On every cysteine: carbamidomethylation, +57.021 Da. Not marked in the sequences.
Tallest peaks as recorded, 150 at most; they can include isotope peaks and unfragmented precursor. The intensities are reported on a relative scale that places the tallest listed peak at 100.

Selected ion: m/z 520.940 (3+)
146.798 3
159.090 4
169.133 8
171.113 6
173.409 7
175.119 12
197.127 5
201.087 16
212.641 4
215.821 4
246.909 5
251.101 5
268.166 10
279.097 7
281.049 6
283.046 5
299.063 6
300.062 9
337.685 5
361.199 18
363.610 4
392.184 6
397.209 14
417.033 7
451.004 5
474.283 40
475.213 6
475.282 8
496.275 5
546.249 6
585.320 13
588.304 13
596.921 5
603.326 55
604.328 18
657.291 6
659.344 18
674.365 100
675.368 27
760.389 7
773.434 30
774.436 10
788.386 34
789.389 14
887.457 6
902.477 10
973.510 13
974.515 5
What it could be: {"YDIPVAEVAELWR": 0.99}
PTMs: none
Molecular formula: C73H109N17O21
Calculated mass: 1559.7984 Da
Intensity explained: 86%
Cleavages seen: 10 of 12
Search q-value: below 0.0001
Species: Ferrimicrobium acidiphilum
Neutral mass: 1559.798 Da
Cleavage: one end was not made by the enzyme
Stretches of unproven order: Y1-D2, P4-V5
Assignments: imm(W) 159.09, int. PV-CO 169.13, int. VA 171.11, y1 175.12, int. PV 197.13, int. AE 201.09, a2 251.10, int. PVA 268.17, b2 279.10, y5 2+ 337.69, y2 361.20, b3 392.18, int. PVAE 397.21, y3 474.28, y3 iso1 475.28, int. PVAEV 496.28, y10 2+ 585.32, b5 588.30, y4 603.33, y4 iso1 604.33, b6 659.34, y5 674.37, y5 iso1 675.37, a7 760.39, y6 773.43, y6 iso1 774.44, b7 788.39, b7 iso1 789.39, b8 887.46, y7 902.48, y8 973.51, y8 iso1 974.52

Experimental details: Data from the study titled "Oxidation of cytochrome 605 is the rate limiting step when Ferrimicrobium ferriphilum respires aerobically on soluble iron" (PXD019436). Species sampled: Ferrimicrobium acidiphilum DSM 19497. Recorded for this sample: strain: DSM 19497; material: cells. Digestion protease: trypsin. Instrument: Orbitrap Fusion (fragmentation by HCD).